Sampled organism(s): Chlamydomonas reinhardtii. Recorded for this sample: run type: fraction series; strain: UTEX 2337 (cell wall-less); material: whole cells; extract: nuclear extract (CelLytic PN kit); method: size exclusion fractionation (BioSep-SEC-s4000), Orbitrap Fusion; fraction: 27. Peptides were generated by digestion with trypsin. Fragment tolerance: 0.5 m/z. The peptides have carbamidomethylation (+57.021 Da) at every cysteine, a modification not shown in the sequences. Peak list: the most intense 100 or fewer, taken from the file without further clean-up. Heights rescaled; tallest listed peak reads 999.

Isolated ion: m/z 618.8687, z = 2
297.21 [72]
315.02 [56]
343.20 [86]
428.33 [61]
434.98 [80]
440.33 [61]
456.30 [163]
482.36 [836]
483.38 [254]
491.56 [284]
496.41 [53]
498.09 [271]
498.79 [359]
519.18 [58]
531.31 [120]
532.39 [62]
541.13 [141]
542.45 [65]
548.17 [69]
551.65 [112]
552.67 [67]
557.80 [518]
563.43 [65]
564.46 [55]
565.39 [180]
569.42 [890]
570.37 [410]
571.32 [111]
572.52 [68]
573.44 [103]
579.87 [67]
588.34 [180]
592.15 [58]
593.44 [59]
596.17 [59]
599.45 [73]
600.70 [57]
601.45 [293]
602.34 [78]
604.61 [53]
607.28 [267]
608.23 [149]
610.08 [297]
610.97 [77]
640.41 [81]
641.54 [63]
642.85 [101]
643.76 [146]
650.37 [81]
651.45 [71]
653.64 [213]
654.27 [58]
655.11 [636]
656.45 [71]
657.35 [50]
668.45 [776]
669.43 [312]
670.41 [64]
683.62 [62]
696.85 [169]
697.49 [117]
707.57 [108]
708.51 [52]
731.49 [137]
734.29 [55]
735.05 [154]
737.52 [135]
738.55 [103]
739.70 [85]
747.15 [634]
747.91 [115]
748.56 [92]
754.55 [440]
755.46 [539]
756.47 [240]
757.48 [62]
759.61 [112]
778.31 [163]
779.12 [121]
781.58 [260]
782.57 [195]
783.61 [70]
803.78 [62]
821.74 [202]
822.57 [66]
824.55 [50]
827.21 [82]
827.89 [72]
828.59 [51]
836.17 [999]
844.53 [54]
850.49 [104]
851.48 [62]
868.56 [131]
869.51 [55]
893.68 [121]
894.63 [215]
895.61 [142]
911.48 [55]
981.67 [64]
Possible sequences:
1) GDGIILVSPPLR (high)
Modified residues: none; Chemical formula: C56H97N15O16; Calculated mass: 1235.7238 Da; Explained intensity: 31%; Backbone bonds with an ion: 4 of 11; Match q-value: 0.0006; Organism: Chlamydomonas reinhardtii; Precursor neutral mass: 1235.723 Da; Order not shown by the fragments: G1-I4, V7-S8, P9-R12
Matched peaks:
y4 482.36
y6 668.45
y7 781.58
y8 894.63
b4 343.20
b5 456.30
b8 755.46
b8-H2O 737.52
a5 428.33
a9 824.55
y5 or b6 569.42
b7-H2O or y6-H2O 650.37
parent-H2O++ 610.08
y4 M+1 483.38
y6 M+1 669.43
b8 M+1 756.47
y8 M+1 895.61